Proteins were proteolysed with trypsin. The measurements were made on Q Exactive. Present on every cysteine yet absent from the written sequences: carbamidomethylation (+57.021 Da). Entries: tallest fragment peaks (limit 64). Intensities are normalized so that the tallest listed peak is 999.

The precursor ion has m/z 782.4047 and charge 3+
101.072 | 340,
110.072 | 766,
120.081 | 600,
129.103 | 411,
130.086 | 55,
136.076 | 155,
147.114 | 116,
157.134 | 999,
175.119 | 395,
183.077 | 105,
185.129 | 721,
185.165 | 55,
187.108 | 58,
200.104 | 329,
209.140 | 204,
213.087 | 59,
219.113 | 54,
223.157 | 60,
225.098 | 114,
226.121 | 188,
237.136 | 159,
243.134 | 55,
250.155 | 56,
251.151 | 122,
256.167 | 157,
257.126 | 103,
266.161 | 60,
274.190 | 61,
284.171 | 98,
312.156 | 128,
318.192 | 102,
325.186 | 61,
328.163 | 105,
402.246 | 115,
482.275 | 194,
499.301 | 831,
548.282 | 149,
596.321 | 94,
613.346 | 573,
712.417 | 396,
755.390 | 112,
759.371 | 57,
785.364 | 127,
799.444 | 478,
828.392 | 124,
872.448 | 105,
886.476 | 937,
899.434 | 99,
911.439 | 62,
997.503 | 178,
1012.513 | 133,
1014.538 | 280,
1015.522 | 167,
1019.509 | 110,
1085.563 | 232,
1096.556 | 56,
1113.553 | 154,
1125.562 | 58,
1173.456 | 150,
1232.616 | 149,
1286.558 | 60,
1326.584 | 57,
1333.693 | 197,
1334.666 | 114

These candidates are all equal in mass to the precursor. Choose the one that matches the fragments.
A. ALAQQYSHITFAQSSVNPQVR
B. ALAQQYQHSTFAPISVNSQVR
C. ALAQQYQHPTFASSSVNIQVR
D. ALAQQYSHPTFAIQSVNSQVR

The answer is ALAQQYSHITFAQSSVNPQVR, option A. In terms of matched b and y ions, the counts are 18 for A, 5 for B, 5 for C and 6 for D.

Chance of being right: 99%
Peak annotations:
y1: 175.119
y2: 274.190
y3: 402.246
y4: 499.301
y4^2: 250.155
y5: 613.346
y6: 712.417
y7: 799.444
y8: 886.476
y9: 1014.538
y10: 1085.563
y11: 1232.616
y12: 1333.693
b2: 185.129
b3: 256.167
b8: 899.434
b9: 1012.513
b10: 1113.553
y4-17: 482.275
y5-17: 596.321
y9-17: 997.503
b10-17: 1096.556
b10-18^2: 548.282
a2: 157.134
int(SV): 187.108
int(AQ): 200.104
int(FA): 219.113
int(HI-28): 223.157
int(SH): 225.098
int(PQ): 226.121
int(HI): 251.151
int(QQ): 257.126
int(PQV): 325.186
int(AQQ): 328.163
imm Q: 101.072
imm H: 110.072
imm F: 120.081
imm Y: 136.076